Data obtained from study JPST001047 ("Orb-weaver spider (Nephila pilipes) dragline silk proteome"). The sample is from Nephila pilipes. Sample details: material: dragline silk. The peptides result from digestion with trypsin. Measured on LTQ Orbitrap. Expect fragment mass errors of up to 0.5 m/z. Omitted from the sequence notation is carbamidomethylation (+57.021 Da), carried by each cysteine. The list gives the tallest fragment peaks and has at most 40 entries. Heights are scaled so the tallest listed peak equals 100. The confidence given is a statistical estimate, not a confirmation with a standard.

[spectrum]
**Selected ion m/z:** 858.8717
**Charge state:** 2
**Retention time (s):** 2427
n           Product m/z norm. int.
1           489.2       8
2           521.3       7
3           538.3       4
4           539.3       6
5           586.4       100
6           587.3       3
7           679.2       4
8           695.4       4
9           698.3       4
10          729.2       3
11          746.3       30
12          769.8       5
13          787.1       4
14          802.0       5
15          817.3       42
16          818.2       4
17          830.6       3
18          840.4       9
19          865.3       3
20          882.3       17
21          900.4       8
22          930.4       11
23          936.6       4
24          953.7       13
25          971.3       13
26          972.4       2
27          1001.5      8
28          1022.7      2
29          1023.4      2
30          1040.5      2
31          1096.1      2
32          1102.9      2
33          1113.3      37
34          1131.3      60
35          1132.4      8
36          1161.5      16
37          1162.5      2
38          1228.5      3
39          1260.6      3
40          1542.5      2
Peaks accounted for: 489.2 (y_4) | 538.3 (b_8-H2O) | 539.3 (b_8-NH3) | 586.4 (y_5) | 587.3 (y_5 13C) | 698.3 (b_9-H2O) | 729.2 (y_6-NH3) | 746.3 (y_6) | 787.1 (b_10) | 802.0 (y_16²⁺) | 817.3 (y_7) | 818.2 (y_7 13C) | 830.6 (y_17²⁺) | 882.3 (b_11-H2O) | 900.4 (b_11) | 930.4 (y_8) | 971.3 (b_12) | 972.4 (b_12 13C) | 1001.5 (y_9) | 1131.3 (b_13) | 1132.4 (b_13 13C) | 1161.5 (y_10) | 1162.5 (y_10 13C) | 1228.5 (b_14) | 1260.6 (y_11) | 1542.5 (b_17)
Proposed peptide: GGGGGGNVCAIACPPGCR
Confidence in the match: 0.99
Mods: only the fixed ones
Elemental formula: C66H109N25O23S3
Mass error: -0.1 ppm
Bonds covered: 11 of 17
Order not fixed by the main ion series: G3-N7, P15-C17